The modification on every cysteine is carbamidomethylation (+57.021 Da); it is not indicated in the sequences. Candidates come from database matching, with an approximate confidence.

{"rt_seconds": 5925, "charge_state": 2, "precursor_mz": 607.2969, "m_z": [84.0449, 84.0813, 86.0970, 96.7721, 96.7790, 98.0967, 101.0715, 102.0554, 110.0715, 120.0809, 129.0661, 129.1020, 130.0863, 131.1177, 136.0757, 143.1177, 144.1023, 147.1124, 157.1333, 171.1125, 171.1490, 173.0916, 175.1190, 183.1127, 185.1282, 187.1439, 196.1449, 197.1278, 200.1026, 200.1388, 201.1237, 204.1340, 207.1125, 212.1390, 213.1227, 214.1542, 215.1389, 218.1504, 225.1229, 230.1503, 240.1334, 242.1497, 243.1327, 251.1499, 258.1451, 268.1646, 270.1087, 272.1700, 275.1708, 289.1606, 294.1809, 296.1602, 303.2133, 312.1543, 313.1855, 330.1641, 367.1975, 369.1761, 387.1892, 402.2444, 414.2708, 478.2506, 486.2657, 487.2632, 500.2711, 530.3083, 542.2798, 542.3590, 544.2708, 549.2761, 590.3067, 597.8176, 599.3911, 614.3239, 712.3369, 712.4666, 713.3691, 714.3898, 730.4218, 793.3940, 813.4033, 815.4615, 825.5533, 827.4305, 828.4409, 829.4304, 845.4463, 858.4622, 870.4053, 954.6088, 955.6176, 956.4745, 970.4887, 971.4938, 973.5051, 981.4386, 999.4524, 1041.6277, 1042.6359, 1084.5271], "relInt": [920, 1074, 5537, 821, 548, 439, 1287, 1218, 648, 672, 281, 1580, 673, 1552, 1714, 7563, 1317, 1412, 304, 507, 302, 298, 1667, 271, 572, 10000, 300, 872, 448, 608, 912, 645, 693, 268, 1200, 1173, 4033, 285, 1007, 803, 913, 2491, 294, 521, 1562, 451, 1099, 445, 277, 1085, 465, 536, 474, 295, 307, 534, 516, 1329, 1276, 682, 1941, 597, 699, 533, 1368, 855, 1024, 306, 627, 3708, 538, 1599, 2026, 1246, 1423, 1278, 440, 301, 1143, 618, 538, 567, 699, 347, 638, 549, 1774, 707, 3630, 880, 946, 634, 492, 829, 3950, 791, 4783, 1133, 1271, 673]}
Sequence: TLEGTYPNYR, secure
Modified residues: none
Theoretical neutral mass: 1212.5775 Da
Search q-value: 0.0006
Residues whose order the peaks leave open: T1-L2, G4-T5, P7-Y9
What each peak is: 84.0449 = imm. E-H2O | 86.0970 = imm. L/I | 102.0554 = imm. E | 136.0757 = imm. Y | 175.1190 = y(1) | 187.1439 = a(2) | 197.1278 = b(2)-H2O | 215.1389 = b(2) | 549.2761 = y(4) | 712.3369 = y(5) | 870.4053 = y(7) | 981.4386 = y(8)-H2O | 999.4524 = y(8)
Another precursor seems to contribute: LQQDSIQLGGR, 2+, precursor 607.82. Ions: 242.1497 = b(2) | 289.1606 = y(3) | 402.2444 = y(4) | 530.3083 = y(5) | 730.4218 = y(7) | 845.4463 = y(8) | 973.5051 = y(9)

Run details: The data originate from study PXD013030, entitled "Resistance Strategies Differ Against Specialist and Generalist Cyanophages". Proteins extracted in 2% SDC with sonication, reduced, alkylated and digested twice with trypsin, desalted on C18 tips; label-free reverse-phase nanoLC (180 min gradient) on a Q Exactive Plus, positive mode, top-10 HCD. Sample details: organism: Synechococcus; treatment: cyanophage infection. The peptides come from proteins digested with trypsin. How were the ions fragmented? By HCD.